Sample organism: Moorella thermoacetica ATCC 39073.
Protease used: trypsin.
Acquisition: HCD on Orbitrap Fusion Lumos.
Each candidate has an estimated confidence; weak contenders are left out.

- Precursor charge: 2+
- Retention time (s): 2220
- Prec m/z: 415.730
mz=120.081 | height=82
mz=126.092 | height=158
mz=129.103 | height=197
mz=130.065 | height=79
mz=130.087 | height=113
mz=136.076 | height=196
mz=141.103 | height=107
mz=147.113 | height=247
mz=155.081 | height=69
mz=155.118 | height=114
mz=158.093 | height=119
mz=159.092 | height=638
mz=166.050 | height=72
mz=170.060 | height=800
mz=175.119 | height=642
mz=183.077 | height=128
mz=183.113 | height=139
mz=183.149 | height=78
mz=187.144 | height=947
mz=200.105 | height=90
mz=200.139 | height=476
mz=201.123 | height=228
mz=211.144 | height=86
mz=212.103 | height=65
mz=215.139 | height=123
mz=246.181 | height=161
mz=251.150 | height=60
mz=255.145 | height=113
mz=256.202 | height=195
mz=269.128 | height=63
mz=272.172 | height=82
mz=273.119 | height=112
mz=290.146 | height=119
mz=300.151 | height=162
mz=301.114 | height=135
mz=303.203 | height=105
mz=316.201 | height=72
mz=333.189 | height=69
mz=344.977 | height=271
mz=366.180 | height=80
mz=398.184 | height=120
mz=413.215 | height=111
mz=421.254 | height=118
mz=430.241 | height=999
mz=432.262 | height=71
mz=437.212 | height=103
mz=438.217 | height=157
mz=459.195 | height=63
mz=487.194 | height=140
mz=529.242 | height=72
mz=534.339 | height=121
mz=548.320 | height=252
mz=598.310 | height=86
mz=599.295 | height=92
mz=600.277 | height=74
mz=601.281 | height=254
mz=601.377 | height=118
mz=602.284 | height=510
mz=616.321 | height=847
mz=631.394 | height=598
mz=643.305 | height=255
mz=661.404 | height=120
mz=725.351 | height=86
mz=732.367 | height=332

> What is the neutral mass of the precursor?
Evaluating 2 × (m/z − 1.00728) gives 829.445 Da.

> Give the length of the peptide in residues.
Its length is 7 residues.

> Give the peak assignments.
y1-NH3: 158.09
imm W: 159.09
y1: 175.12
a2: 187.14
b2: 215.14
y5-NH3 2+: 300.15
y3: 333.19
y4-NH3: 413.22
y4: 430.24
y5-H2O: 598.31
y5-NH3: 599.30
y5: 616.32

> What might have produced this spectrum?
TIWPGTR [90%]

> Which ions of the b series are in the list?
b2.

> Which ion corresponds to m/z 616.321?
That's y5 at m/z 616.321, in other words the last 5 residues (WPGTR), charge 1+.

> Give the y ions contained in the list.
y1, y3, y4 and y5.

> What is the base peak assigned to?
That peak, m/z 430.241, is y4: the last 4 residues (PGTR), charge 1+.